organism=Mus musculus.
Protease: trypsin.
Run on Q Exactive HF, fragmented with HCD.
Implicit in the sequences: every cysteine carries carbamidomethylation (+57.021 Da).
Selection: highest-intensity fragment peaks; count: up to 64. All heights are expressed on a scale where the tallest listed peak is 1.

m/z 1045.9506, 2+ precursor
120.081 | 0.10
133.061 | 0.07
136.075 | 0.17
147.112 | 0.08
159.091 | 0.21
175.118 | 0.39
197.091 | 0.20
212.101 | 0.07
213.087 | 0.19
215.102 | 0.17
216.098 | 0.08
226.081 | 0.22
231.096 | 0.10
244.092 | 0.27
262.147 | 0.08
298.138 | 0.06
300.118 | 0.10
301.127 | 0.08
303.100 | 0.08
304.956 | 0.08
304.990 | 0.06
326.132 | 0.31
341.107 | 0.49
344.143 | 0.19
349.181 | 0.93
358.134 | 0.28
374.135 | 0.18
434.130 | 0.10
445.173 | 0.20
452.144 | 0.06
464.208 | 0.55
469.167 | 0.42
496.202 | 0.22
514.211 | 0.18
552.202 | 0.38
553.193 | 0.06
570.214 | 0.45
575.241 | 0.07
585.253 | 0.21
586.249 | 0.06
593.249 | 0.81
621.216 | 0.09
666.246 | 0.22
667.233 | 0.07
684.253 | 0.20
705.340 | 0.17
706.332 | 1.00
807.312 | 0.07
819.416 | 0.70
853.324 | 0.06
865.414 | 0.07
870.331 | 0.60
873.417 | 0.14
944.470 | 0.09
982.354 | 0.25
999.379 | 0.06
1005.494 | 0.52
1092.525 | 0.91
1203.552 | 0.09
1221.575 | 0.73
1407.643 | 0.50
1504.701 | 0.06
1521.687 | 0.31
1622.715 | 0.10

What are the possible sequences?
[-17.0265]-QNDQTNWESWLLEDSSR
Posterior probability: 0.99

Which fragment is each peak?
706.332 (y6), 349.181 (y3), 1092.525 (y9), 593.249 (y5), 1221.575 (y10), 819.416 (y7), 870.331 (b7), 464.208 (y4), 1005.494 (y8), 1407.643 (y11), 341.107 (b3), 570.214 (b5), 469.167 (b4), 175.118 (y1), 552.202 (b5-H2O), 1521.687 (y12), 358.134 (int. NDQ), 244.092 (int. DQ), 982.354 (b8-NH3), 666.246 (b6-H2O), 226.081 (b2), 159.091 (immonium W), 684.253 (b6), 1203.552 (y10-H2O), 216.098 (int. TN), 262.147 (y2), 301.127 (int. NW), 575.241 (y5-H2O), 667.233 (b6-NH3), 999.379 (b8), 452.144 (b4-NH3)

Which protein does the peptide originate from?
Nuclear pore complex protein Nup214 (Nup214, Q80U93), residues 332 to 348.

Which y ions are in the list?
y1, y2, y3, y4, y5, y6, y7, y8, y9, y10, y11 and y12.

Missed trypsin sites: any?
No missed sites.